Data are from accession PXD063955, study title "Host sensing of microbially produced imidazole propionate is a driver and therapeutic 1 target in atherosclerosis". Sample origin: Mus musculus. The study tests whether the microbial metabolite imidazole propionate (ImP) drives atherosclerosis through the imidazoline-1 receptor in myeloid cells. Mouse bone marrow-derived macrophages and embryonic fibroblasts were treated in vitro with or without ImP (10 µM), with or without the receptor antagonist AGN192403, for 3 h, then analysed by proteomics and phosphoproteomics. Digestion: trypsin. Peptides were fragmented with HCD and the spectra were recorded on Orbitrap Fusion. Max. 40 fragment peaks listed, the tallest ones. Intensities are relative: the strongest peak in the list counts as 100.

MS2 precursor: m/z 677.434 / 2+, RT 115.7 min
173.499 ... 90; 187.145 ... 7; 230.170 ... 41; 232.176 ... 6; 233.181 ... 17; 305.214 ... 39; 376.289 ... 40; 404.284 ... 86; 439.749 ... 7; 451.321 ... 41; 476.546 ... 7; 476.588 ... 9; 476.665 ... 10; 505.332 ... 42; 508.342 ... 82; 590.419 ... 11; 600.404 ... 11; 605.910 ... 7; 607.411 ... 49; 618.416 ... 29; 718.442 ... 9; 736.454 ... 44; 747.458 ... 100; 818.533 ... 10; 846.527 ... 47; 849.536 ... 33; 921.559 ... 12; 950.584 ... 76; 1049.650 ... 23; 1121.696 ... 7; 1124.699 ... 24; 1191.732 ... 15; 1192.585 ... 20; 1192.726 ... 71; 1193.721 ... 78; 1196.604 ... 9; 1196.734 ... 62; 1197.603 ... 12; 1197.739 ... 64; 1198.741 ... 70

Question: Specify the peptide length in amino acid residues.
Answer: Peptide length = 7 residues.

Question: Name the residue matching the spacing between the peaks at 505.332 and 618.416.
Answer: The spacing comes out at 113.084. That corresponds to leucine or isoleucine (L/I), residue mass 113.084.

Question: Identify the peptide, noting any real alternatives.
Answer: (tmtpro)-VTLEVGK(tmtpro) (near certain, 99%)

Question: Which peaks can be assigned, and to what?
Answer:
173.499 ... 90 ?; 187.145 ... 7 ?; 230.170 ... 41 ?; 232.176 ... 6 ?; 233.181 ... 17 ?; 305.214 ... 39 intact tag; 376.289 ... 40 a_1; 404.284 ... 86 b_1; 439.749 ... 7 ?; 451.321 ... 41 y_1; 476.546 ... 7 ?; 476.588 ... 9 ?; 476.665 ... 10 ?; 505.332 ... 42 b_2; 508.342 ... 82 y_2; 590.419 ... 11 a_3; 600.404 ... 11 b_3-H2O; 605.910 ... 7 ?; 607.411 ... 49 y_3; 618.416 ... 29 b_3; 718.442 ... 9 y_4-H2O; 736.454 ... 44 y_4; 747.458 ... 100 b_4; 818.533 ... 10 a_5; 846.527 ... 47 b_5; 849.536 ... 33 y_5; 921.559 ... 12 ?; 950.584 ... 76 y_6; 1049.650 ... 23 ?; 1121.696 ... 7 ?; 1124.699 ... 24 ?; 1191.732 ... 15 ?; 1192.585 ... 20 ?; 1192.726 ... 71 ?; 1193.721 ... 78 ?; 1196.604 ... 9 ?; 1196.734 ... 62 ?; 1197.603 ... 12 ?; 1197.739 ... 64 ?; 1198.741 ... 70 ?